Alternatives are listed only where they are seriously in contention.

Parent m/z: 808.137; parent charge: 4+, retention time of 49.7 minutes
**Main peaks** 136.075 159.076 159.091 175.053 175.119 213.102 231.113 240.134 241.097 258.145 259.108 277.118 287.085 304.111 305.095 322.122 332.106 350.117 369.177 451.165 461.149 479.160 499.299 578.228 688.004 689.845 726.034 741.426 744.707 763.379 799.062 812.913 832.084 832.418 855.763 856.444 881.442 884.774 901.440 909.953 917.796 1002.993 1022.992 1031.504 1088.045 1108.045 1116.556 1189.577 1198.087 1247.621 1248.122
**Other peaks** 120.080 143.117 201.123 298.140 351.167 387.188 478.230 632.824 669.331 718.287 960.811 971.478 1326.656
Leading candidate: (+42.01)-C(+57.02)FEVSAVYGLGWGHVFNHRDDLEPINR (very likely, 85%)
Monoisotopic mass: 3228.5200 Da | Share of listed intensity explained: 87% | Cleavages seen: 20 of 26 | Precursor neutral mass: 3228.519 Da | Order not fixed by the main ion series: C1-F2, H18-R19, L22-E23, P24-N26
Peak annotations: y17++ at 1031.50; b3 at 479.16; y19++ at 1116.56; y20++ at 1198.09; y15++ at 909.95; a2 at 322.12; b2 at 350.12; y4 at 499.30; b2-H2O at 332.11; y20+++ at 799.06; y16++ at 1002.99; y6 at 741.43; y12++ at 763.38; y23+++ at 884.77; int VSA at 258.15; a1 at 175.05; y13++ at 812.91; y21++ isotope at 1248.12; y21+++ isotope at 832.42; imm Y at 136.08; y14++ at 881.44; int FE-H2O at 259.11; y18++ at 1088.05; y19+++ at 744.71; y20-NH3++ at 1189.58; a3 at 451.17; y19-NH3++ at 1108.05; int VSA-H2O at 240.13; b4 at 578.23; y21++ at 1247.62; y17-NH3++ at 1022.99; y1 at 175.12; y17+++ at 688.00; y24+++ at 917.80; y22+++ at 855.76; int SA at 159.08; y21+++ at 832.08; int FE at 277.12; y15-NH3++ at 901.44; b3-H2O at 461.15; y11++ at 689.85; imm W at 159.09; imm F at 120.08; y25+++ at 960.81; b6-H2O at 718.29; y10++ at 632.82; int EVSA at 387.19; y23++ at 1326.66; y8 at 971.48

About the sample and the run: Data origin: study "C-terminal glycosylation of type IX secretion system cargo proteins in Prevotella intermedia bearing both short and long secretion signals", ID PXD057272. The sample derives from Prevotella intermedia ATCC 25611 = DSM 20706. Recorded for this sample: strain: ATCC 25611; medium: brain-heart infusion and tryptic soy broth with hemin, vitamin K and cysteine; time: 24 h growth. Proteolytic enzyme: trypsin. Instrument = Orbitrap Fusion Lumos.